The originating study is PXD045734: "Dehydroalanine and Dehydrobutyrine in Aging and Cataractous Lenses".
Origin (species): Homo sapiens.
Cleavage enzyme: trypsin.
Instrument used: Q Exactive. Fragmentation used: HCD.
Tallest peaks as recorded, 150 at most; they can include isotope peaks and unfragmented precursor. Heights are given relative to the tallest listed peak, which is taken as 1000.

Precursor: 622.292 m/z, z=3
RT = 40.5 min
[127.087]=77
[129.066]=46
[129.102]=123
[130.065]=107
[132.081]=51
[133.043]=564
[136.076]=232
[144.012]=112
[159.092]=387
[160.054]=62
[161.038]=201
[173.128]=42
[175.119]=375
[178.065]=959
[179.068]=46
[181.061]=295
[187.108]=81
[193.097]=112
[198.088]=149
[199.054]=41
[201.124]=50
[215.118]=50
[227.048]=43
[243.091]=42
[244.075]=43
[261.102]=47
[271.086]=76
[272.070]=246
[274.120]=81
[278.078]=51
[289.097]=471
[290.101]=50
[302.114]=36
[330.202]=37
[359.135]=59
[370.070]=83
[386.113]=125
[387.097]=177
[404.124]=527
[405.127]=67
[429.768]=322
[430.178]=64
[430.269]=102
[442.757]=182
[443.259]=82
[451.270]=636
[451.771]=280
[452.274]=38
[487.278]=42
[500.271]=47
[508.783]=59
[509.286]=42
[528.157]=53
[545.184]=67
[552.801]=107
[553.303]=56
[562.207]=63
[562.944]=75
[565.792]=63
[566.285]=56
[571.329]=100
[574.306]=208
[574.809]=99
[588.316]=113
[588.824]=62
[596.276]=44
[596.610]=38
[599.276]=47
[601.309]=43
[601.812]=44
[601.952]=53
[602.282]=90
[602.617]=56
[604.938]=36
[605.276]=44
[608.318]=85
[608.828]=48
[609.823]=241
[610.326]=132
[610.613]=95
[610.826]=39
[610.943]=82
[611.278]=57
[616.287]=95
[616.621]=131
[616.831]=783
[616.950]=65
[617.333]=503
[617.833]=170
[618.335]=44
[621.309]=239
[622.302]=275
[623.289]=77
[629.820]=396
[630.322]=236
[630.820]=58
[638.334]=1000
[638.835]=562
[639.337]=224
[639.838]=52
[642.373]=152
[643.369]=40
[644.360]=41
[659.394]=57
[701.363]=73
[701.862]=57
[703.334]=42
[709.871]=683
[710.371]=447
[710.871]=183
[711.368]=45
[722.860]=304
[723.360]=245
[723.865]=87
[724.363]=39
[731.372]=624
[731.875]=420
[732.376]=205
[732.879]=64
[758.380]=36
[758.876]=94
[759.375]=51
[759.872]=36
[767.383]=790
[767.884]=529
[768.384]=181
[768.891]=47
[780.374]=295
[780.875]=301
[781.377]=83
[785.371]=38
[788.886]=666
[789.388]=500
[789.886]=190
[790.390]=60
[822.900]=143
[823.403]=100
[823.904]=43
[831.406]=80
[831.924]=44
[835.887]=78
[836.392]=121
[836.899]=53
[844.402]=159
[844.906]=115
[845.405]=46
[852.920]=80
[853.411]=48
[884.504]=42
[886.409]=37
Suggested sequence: C[Carbamidomethyl]QDWGAMDAK[Carbamyl]AGSLRR, probability 0.90
Mods: carbamidomethylation on C1 and carbamylation on K10; Monoisotopic mass: 1863.8468 Da; Bonds covered: 10 of 15; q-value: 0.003; Protein's organism: Homo sapiens
Assigned peaks: 175.119 is y1 +R | 659.394 is y6 | 330.202 is y6^2+ | 451.270 is y8^2+ +AK[Carbamyl] | 508.783 is y9^2+ +D | 574.306 is y10^2+ +M | 609.823 is y11^2+ +A | 638.334 is y12^2+ +G | 731.372 is y13^2+ +W | 788.886 is y14^2+ +D | 852.920 is y15^2+ +Q | 289.097 is b2 +C[Carbamidomethyl]Q | 404.124 is b3 +D | 571.329 is y5-NH3 | 642.373 is y6-NH3 | 884.504 is y8-NH3 | 442.757 is y8-NH3^2+ | 500.271 is y9-NH3^2+ | 565.792 is y10-NH3^2+ | 601.309 is y11-NH3^2+ | 629.820 is y12-NH3^2+ | 722.860 is y13-NH3^2+ | 780.374 is y14-NH3^2+ | 844.402 is y15-NH3^2+ | 271.086 is b2-H2O | 272.070 is b2-NH3 | 386.113 is b3-H2O | 387.097 is b3-NH3 | 133.043 is a1 | 261.102 is a2 | 616.287 is prec-H2O^3+ | 616.621 is prec-NH3^3+ | 129.066 is internal GA | 173.128 is internal SL-CO | 201.124 is internal SL | 274.120 is internal DW-CO | 302.114 is internal DW | 359.135 is internal DWG | 159.092 is W immonium | 290.101 is b2 iso1 | 405.127 is b3 iso1 | 443.259 is y8-NH3^2+ iso1 | 451.771 is y8^2+ iso1 | 452.274 is y8^2+ iso2 | 509.286 is y9^2+ iso1 | 574.809 is y10^2+ iso1 | 601.812 is y11-NH3^2+ iso1 | 610.326 is y11^2+ iso1 | 610.826 is y11^2+ iso2 | 616.950 is prec-NH3^3+ iso1 | 630.322 is y12-NH3^2+ iso1 | 630.820 is y12-NH3^2+ iso2 | 638.835 is y12^2+ iso1 | 639.337 is y12^2+ iso2 | 639.838 is y12^2+ iso3 | 723.360 is y13-NH3^2+ iso1 | 723.865 is y13-NH3^2+ iso2 | 724.363 is y13-NH3^2+ iso3 | 731.875 is y13^2+ iso1 | 732.376 is y13^2+ iso2 | 732.879 is y13^2+ iso3 | 780.875 is y14-NH3^2+ iso1 | 781.377 is y14-NH3^2+ iso2 | 789.388 is y14^2+ iso1 | 789.886 is y14^2+ iso2 | 790.390 is y14^2+ iso3 | 844.906 is y15-NH3^2+ iso1 | 845.405 is y15-NH3^2+ iso2